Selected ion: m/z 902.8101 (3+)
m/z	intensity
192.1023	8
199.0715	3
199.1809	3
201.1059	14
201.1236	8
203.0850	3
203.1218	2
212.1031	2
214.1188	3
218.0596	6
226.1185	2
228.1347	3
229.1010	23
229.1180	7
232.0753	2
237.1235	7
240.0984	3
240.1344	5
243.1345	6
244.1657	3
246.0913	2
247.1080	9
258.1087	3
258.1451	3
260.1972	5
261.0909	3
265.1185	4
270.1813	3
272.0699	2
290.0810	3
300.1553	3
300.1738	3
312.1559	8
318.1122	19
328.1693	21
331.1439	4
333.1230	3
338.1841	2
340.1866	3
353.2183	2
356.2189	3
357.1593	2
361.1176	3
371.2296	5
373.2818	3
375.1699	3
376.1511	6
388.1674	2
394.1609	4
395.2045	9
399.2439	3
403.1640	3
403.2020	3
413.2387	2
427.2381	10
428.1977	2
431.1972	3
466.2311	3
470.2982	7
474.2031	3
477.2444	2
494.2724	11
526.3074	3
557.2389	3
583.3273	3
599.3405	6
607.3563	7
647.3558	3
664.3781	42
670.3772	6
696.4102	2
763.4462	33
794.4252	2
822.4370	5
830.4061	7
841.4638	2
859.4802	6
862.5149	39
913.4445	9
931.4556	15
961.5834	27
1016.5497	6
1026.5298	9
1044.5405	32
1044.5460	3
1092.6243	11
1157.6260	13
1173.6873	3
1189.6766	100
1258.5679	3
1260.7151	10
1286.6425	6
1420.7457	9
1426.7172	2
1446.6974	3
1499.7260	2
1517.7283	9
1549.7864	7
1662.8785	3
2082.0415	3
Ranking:
1) KEIVEAC[+57.0215]TIIEC[+57.0215]APMVVVGIVGYR 0.90
Modifications: carbamidomethylation on C7 and carbamidomethylation on C12 | Share of listed intensity explained: 77% | Bond coverage: 21 of 23 | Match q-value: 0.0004 | Protein match: 60S ribosomal protein L3 (PF3D7_1027800, Q8IJC6) | Residues: 70-93 | Species: Plasmodium falciparum
What each peak is:
  201.1059 int PM-CO
  201.1236 int VE-CO
  229.1010 int PM
  229.1180 int VE
  232.0753 int AC[+57.0215]
  240.1344 b2-H2O
  243.1345 int EI
  258.1451 b2
  270.1813 int VGI
  272.0699 int EC[+57.0215]-H2O
  290.0810 int EC[+57.0215]
  300.1553 int VEA
  300.1738 b5++
  328.1693 int PMV
  333.1230 int AC[+57.0215]T
  338.1841 y2
  353.2183 b3-H2O
  356.2189 int IIE
  357.1593 int C[+57.0215]TI-H2O
  361.1176 int EAC[+57.0215]
  371.2296 b3
  375.1699 int C[+57.0215]TI
  395.2045 y3
  403.1640 int IEC[+57.0215]
  413.2387 int IVEA
  427.2381 int PMVV
  466.2311 b8++
  470.2982 b4
  474.2031 int IEC[+57.0215]A
  477.2444 y4-NH3
  494.2724 y4
  526.3074 int PMVVV
  583.3273 int PMVVVG
  599.3405 b5
  607.3563 y5
  647.3558 y6-NH3
  664.3781 y6
  670.3772 b6
  763.4462 y7
  830.4061 b7
  862.5149 y8
  913.4445 b8-H2O
  931.4556 b8
  961.5834 y9
  1016.5497 a9
  1026.5298 b9-H2O
  1044.5405 b9
  1092.6243 y10
  1157.6260 b10
  1189.6766 y11
  1260.7151 y12
  1420.7457 y13
  1446.6974 b12
  1499.7260 b13-H2O
  1517.7283 b13
  1549.7864 y14
  1662.8785 y15
  2082.0415 b19-H2O

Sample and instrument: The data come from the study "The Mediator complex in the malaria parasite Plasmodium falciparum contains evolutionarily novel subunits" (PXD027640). Sample species: Plasmodium falciparum 3D7. Sample conditions: strain: 3D7; genotype: PfMed31 HA-tagged; treatment: bait: PfMed31-HA. Digestion enzyme: trypsin. Acquisition instrument: Q Exactive.